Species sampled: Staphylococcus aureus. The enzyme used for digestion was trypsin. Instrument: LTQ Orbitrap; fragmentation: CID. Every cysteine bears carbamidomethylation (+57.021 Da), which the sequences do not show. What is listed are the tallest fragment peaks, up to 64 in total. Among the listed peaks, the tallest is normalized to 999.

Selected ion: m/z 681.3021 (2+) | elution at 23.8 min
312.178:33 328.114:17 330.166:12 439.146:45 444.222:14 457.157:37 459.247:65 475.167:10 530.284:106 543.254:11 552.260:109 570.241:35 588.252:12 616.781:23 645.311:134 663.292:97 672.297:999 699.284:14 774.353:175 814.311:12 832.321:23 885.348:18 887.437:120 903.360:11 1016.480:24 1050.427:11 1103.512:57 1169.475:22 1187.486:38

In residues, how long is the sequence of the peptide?
Number of residues: 11.

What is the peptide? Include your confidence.
EESELEDAFHR (99%)

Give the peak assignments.
312.178 y2; 459.247 y3; 530.284 y4; 645.311 y5; 774.353 y6; 887.437 y7; 444.222 y7++; 1016.480 y8; 1103.512 y9; 552.260 y9++; 616.781 y10++; 475.167 b4; 588.252 b5; 832.321 b7; 903.360 b8; 1050.427 b9; 1187.486 b10; 543.254 y9-H2O++; 328.114 b3-H2O; 457.157 b4-H2O; 570.241 b5-H2O; 699.284 b6-H2O; 814.311 b7-H2O; 885.348 b8-H2O; 1169.475 b10-H2O; 672.297 p-H2O++; 330.166 SEL internal